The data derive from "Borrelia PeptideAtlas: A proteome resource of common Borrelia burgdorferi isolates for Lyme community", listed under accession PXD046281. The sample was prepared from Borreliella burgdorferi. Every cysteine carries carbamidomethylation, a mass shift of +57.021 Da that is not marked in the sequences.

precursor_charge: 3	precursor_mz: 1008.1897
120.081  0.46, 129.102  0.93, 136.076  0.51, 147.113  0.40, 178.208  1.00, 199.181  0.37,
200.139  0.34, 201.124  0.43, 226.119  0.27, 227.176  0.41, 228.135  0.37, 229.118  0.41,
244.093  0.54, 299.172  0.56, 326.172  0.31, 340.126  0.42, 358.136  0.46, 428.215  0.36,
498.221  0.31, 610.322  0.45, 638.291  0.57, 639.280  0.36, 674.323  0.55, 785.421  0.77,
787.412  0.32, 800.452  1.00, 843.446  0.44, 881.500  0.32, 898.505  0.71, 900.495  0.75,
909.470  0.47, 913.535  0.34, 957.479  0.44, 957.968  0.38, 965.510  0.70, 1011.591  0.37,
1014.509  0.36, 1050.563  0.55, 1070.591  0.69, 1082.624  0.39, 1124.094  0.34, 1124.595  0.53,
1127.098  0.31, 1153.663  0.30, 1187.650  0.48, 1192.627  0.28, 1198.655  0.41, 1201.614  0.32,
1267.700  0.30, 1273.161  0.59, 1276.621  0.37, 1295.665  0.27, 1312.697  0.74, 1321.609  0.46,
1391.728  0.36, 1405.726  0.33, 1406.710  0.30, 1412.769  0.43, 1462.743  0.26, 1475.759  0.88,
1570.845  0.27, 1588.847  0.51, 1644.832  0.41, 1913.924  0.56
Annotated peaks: [(147.11, "y1 +K"), (785.42, "y6"), (898.51, "y7 +L"), (1011.59, "y8 +I"), (1082.62, "y9 +A"), (1153.66, "y10 +A"), (1267.70, "y11 +N"), (1913.92, "y18"), (957.48, "y18(2+)"), (1127.10, "y21(2+) +III"), (244.09, "b2 +EN"), (358.14, "b3 +N"), (129.10, "y1-H2O"), (340.13, "b3-H2O"), (638.29, "b6-H2O"), (639.28, "b6-NH3"), (228.14, "internal-IGG"), (299.17, "internal-LNA"), (120.08, "imm(F)"), (136.08, "imm(Y)"), (957.97, "y18(2+) 13C")]
Rank 1: ENNLNAIIIIGGDDSNTNAAILAEYFKK selected as M+1 [strong]
Modifications: none
Molecular formula: C133H213N35O45
Backbone bonds with an ion: 11 of 27